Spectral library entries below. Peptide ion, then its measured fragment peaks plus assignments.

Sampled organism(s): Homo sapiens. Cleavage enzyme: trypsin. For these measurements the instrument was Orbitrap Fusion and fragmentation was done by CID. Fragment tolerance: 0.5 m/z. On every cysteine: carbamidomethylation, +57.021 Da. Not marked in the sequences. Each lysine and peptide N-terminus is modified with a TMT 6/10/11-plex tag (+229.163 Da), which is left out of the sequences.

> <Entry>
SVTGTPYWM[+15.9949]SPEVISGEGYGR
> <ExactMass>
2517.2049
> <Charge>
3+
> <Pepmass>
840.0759
MZ,norm. int.,Annotation
452.4,0.04,
561.7,0.04,
581.3,0.02,
582.6,0.06,
626.2,0.06,
635.2,0.05,
638.4,0.07,y6
639.5,0.02,y6 13C
660.7,0.02,
669.6,0.03,
675.5,0.11,b5
676.7,0.03,
678.3,0.02,
679.2,0.02,
690.6,0.02,
699.8,0.03,
718.0,0.02,
725.3,0.12,y7
726.6,0.06,
756.2,0.04,
783.1,0.06,
790.3,0.02,
791.4,0.03,b12++
792.7,0.06,
795.4,0.02,
799.9,0.05,
805.7,1.00,
808.8,0.02,
812.6,0.03,
813.5,0.03,
818.9,0.09,
823.0,0.02,
824.3,0.03,
828.4,0.04,
888.3,0.03,
897.7,0.11,b14++
913.6,0.02,
922.5,0.05,y16++
923.4,0.02,
925.4,0.02,
932.3,0.05,
933.9,0.02,
935.3,0.08,b7
936.3,0.03,b7 13C
937.3,0.03,
938.4,0.01,
941.4,0.07,
1007.5,0.02,
1034.5,0.02,
1063.1,0.02,
1068.1,0.02,
1121.2,0.04,
1122.6,0.03,
1144.4,0.05,
1163.2,0.05,
1164.3,0.04,
1172.9,0.02,
1250.3,0.03,
1251.4,0.03,
1268.3,0.04,
1269.4,0.03,
1355.5,0.04,b10
1356.4,0.03,b10 13C
1392.6,0.02,
$$$$
Chance of being right: 0.99